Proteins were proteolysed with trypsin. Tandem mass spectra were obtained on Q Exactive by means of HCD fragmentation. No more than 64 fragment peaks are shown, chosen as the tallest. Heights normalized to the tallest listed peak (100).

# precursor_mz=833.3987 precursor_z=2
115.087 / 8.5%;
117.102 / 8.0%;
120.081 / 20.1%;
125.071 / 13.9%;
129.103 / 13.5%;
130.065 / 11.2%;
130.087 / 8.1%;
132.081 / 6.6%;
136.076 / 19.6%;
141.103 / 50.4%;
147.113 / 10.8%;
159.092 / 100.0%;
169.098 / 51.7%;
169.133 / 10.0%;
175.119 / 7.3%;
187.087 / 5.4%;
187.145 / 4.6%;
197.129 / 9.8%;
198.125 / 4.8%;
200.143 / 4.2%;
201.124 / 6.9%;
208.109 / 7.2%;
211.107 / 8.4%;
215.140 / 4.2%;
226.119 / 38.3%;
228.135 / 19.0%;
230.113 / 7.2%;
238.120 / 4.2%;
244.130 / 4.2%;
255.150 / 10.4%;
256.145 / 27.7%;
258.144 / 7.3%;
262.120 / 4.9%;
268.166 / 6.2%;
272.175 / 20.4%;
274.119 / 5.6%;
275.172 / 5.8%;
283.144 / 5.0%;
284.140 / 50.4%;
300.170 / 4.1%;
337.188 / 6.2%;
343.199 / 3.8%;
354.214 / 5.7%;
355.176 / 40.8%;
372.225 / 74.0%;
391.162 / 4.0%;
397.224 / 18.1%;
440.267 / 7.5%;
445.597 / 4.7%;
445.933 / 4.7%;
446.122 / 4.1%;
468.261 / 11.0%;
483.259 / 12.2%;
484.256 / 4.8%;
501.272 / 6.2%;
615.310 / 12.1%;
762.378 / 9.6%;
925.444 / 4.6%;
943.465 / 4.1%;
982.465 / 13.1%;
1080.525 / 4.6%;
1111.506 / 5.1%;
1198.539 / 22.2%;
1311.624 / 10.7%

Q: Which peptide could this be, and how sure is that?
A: APWLSEGYFNEPQK (prob. 99%)

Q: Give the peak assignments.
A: immonium W 159.092; y3 372.225; b2 169.098; a2 141.103; internal PW 284.140; b3 355.176; internal PQ 226.119; internal PW-CO 256.145; y10 1198.539; internal WL-CO 272.175; immonium F 120.081; immonium Y 136.076; internal PWL 397.224; y1-H2O 129.103; y8 982.465; y4-H2O 483.259; y5 615.310; b4 468.261; y1 147.113; y11 1311.624; y6 762.378; y1-NH3 130.087; a4 440.267; y2-NH3 258.144; internal LS 201.124; y4 501.272; y2 275.172; y3-H2O 354.214; y9 1111.506; internal FN 262.120; internal PQ-CO 198.125; internal PWLS 484.256; y7 925.444; internal WL 300.170; internal FNE 391.162

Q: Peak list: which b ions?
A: b2, b3 and b4.

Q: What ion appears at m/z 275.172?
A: The peak at m/z 275.172 is y2: the last 2 residues (QK), charge 1+.

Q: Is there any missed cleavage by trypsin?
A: Zero.